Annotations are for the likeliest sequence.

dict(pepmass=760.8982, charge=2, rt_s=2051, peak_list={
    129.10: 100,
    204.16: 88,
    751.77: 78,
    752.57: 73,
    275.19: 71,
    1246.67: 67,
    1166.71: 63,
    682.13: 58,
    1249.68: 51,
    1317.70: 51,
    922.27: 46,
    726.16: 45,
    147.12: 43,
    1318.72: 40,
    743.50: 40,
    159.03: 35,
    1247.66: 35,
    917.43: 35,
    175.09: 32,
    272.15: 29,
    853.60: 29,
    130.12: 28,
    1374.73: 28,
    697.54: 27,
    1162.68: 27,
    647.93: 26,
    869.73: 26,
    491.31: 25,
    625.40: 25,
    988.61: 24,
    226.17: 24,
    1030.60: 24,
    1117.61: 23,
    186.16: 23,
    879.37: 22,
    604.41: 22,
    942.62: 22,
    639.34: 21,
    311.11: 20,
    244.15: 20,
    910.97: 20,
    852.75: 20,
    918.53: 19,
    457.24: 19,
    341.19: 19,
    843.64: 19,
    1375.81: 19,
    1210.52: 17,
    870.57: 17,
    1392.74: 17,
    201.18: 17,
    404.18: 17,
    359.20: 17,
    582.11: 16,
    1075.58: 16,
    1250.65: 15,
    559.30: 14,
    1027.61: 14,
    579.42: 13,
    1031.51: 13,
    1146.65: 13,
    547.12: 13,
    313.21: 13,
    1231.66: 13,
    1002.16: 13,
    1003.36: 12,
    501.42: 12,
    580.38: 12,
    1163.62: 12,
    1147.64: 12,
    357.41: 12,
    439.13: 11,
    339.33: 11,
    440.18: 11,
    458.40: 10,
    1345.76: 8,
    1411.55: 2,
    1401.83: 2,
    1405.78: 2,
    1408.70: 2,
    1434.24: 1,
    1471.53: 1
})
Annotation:
147.12,y(1) +K
204.16,y(2) +G
275.19,y(3) +A
404.18,y(4) +E
491.31,y(5) +S
604.41,y(6) +L
988.61,y(9) +LRD
1075.58,y(10) +S
1162.68,y(11) +S
582.11,y(11)++
1249.68,y(12) +S
625.40,y(12)++
682.13,y(13)++ +L
159.03,b(2) +SA
272.15,b(3) +L
359.20,b(4) +S
917.43,b(9)
1030.60,b(10) +L
1117.61,b(11) +S
559.30,b(11)++
1246.67,b(12) +E
1317.70,b(13) +A
1374.73,b(14) +G
129.10,y(1)-H2O
186.16,y(2)-H2O
1231.66,y(12)-H2O
1345.76,y(13)-NH3
341.19,b(4)-H2O
244.15,a(3)
751.77,prec-H2O++
918.53,b(9) iso1
1031.51,b(10) iso1
1163.62,y(11) iso1
1247.66,b(12) iso1
1250.65,y(12) iso1
1318.72,b(13) iso1
1375.81,b(14) iso1
Top hit: SALSSSLRDLSEAGK (very strong)
PTMs: none | Calculated monoisotopic mass: 1519.7842 Da | Bonds covered: 11 of 14 | Source protein: IQ motif and SEC7 domain-containing protein 1 (Iqsec1, Q8R0S2) | Position in protein: 918-932 | Protein's organism: Mus musculus | Observed mass: 1519.782 Da | Order not shown by the fragments: S1-A2, L7-D9

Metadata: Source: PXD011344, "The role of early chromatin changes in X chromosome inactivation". Sample from Mus musculus. The sample: strain: TX1072 female embryonic stem cell line or derived clone; material: embryonic stem cell nuclear extract; extract: anti-FLAG immunoprecipitation, on-bead digest. The protease here was trypsin. Instrument used: Orbitrap Fusion. Fragmentation used: HCD. The fragment scans are low resolution (about ±0.5 m/z).